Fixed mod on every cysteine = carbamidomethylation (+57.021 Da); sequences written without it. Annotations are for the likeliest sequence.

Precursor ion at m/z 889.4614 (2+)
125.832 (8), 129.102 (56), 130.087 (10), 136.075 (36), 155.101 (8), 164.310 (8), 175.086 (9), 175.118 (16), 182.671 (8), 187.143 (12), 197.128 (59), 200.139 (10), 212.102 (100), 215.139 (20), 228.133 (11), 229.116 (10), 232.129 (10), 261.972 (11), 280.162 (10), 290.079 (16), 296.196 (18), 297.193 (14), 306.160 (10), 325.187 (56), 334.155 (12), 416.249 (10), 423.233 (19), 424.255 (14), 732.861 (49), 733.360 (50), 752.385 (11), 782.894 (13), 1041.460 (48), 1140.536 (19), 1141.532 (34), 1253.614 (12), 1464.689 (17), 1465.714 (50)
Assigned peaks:
- 175.12: y1 +R
- 423.23: y3 +FT
- 752.39: y6 +TID
- 1041.46: y8 +CE
- 1140.54: y9 +V
- 1253.61: y10 +I
- 1464.69: y12 +PN
- 732.86: y12(2+)
- 215.14: b2 +IT
- 197.13: b2-H2O
- 296.20: b3-H2O
- 187.14: a2
- 325.19: internal PNI
- 424.26: internal VPNI
- 733.36: y12(2+) isotope
Sequence: ITVPNIVCETIDFTR
Estimated confidence: secure
Modified residues: only the fixed ones
Theoretical neutral mass: 1776.9080 Da
Precursor error: +0.1 ppm
Intensity explained: 48%
Cleavages seen: 8 of 14
Order taken from the database: I1-T2, P4-N5, C8-E9, T10-D12, F13-T14

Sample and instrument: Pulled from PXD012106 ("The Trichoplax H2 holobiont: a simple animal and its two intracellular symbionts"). Species: Trichoplax sp. H2. Enzyme used for proteolysis: trypsin. The fragmentation method was HCD, and the measurements were made on Q Exactive.